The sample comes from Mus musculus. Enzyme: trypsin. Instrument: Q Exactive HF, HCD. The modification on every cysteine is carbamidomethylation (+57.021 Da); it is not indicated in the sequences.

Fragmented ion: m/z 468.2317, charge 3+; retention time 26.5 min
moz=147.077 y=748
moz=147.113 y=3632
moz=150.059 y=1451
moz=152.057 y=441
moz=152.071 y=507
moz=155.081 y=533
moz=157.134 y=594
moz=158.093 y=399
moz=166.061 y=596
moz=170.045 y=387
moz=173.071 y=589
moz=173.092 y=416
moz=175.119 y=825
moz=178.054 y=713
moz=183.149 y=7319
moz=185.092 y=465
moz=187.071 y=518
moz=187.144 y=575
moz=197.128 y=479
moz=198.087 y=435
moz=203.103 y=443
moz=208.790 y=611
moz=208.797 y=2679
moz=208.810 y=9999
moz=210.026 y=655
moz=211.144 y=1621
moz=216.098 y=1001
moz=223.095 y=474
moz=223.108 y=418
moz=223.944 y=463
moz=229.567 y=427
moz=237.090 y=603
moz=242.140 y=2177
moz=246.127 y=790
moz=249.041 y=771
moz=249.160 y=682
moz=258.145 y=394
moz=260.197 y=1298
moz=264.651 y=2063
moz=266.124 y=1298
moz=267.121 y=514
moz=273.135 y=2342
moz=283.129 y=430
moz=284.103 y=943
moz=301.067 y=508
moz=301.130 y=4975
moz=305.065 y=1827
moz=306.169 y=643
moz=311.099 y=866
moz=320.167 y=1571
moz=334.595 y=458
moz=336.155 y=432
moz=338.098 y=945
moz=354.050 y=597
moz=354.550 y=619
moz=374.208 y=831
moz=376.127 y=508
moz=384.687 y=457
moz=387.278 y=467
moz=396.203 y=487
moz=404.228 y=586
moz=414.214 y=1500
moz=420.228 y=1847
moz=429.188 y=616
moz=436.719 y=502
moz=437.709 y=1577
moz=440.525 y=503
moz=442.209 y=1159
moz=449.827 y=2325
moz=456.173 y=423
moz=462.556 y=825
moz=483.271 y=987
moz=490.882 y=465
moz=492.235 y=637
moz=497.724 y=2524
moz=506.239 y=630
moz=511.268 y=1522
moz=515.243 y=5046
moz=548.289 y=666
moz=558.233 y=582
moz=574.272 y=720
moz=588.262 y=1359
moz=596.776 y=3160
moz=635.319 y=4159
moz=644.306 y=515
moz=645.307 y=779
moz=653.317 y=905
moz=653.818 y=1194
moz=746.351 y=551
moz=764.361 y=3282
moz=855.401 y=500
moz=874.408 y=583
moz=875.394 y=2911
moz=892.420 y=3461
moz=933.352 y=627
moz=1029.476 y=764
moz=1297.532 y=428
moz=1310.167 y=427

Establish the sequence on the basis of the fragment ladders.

The precursor appears at m/z 468.2317 with charge 3+; its neutral mass is 1401.673 Da.

Series: y; read from: C-terminus; start: water plus a proton (19.018):
y1 147.113: +128.095 = K
y2 260.197: +113.084 = L/I
y3 420.228: +160.031 = C(+57.02)
y4 548.289: +128.061 = Q
y5 635.319: +87.030 = S
y6 764.361: +129.042 = E
y7 892.420: +128.059 = Q
y8 1029.476: +137.056 = H
The gap from the last y ion to the whole peptide (MH+) is 373.20, which corresponds to an unread stretch

From the N-terminus, the b series, with one proton (1.007) as its origin:
b2 211.144: +210.137 = maybe L/I + P; order not shown
b3 374.208: +163.064 = Y
b4 511.268: +137.060 = H
b? 855.401: +344.133 = an unread stretch

What the steps support is <210.137>YHQESQCLK; they leave the rest open. Read L as L or I.

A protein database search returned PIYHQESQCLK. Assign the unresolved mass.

210.137 = PI (calculated 210.137)
Total: 1401.671 Da calculated, 1401.673 Da from the precursor.

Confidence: very high
Fragment ions:
- 147.113: y1
- 260.197: y2
- 420.228: y3
- 548.289: y4
- 635.319: y5
- 764.361: y6
- 892.420: y7
- 1029.476: y8
- 515.243: y8++
- 596.776: y9++
- 653.317: y10++
- 211.144: b2
- 374.208: b3
- 511.268: b4
- 320.167: b5++
- 384.687: b6++
- 855.401: b7
- 492.235: b8++
- 746.351: y6-H2O
- 874.408: y7-H2O
- 875.394: y7-NH3
- 437.709: y7-H2O++
- 506.239: y8-H2O++
- 588.262: y9-NH3++
- 644.306: y10-H2O++
- 183.149: a2
- 483.271: a4
- 462.556: prec-NH3+++
- 198.087: int SQ-H2O
- 216.098: int SQ
- 266.124: int HQ
- 273.135: int YH-CO
- 301.130: int YH
- 376.127: int SQC
- 414.214: int IYH
- 429.188: int YHQ
- 558.233: int YHQE
- 653.818: y10++ isotope